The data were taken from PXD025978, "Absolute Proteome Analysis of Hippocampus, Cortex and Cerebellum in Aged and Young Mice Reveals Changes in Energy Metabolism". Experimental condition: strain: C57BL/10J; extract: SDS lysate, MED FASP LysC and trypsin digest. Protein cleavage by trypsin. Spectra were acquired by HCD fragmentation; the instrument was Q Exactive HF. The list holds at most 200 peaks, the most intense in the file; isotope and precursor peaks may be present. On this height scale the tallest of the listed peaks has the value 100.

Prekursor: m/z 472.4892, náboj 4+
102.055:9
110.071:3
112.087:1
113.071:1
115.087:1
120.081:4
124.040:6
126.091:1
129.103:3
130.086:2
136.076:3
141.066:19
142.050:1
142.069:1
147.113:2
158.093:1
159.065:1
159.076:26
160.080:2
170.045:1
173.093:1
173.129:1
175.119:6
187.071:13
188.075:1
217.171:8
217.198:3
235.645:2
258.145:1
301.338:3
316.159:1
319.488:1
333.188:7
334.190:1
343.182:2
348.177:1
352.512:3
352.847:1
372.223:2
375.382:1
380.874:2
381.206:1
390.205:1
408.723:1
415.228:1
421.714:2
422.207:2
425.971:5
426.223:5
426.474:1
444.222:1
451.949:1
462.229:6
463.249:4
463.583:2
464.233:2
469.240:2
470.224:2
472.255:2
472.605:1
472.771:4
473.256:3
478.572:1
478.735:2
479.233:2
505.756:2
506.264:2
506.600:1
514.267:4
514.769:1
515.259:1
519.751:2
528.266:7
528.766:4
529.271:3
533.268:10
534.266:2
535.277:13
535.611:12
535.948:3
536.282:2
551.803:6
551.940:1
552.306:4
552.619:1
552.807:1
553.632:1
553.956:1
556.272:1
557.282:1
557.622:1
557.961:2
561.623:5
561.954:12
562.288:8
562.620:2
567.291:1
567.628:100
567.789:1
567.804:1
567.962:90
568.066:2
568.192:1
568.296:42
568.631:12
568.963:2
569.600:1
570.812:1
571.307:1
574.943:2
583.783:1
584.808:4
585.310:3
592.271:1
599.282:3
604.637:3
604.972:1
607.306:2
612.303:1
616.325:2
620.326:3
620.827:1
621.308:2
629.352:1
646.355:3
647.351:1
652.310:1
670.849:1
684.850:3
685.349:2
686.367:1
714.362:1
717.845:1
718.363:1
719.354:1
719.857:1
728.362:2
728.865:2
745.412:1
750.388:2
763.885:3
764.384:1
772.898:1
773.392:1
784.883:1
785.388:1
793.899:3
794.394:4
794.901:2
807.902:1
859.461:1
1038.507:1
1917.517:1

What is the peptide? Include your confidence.
GEPSERESRNVLAESAR 99%

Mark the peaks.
{"102.055": "Imm-E", "112.087": "Imm-R-NH3", "158.093": "y1-NH3", "159.076": "a2", "160.080": "a2 M+1", "175.119": "y1", "187.071": "b2", "188.075": "b2 M+1", "316.159": "y3-NH3", "333.188": "y3", "334.190": "y3 M+1", "425.971": "y15^4", "426.223": "y15^4 M+1", "426.474": "y15^4 M+2", "444.222": "y4-H2O", "462.229": "y4", "463.249": "y12^3", "463.583": "y12^3 M+1", "506.264": "y13^3", "506.600": "y13^3 M+1", "515.259": "y5-H2O", "533.268": "y5", "535.277": "y14^3", "535.611": "y14^3 M+1", "535.948": "y14^3 M+2", "536.282": "y14^3 M+3", "551.803": "y10^2", "552.306": "y10^2 M+1", "552.807": "y10^2 M+2", "567.628": "y15^3", "567.962": "y15^3 M+1", "568.296": "y15^3 M+2", "568.631": "y15^3 M+3", "599.282": "int(PSERE)", "616.325": "y11^2", "646.355": "y6", "745.412": "y7", "750.388": "y13-NH3^2", "793.899": "y14-NH3^2", "794.394": "y14-NH3^2 M+1", "794.901": "y14-NH3^2 M+2", "859.461": "y8"}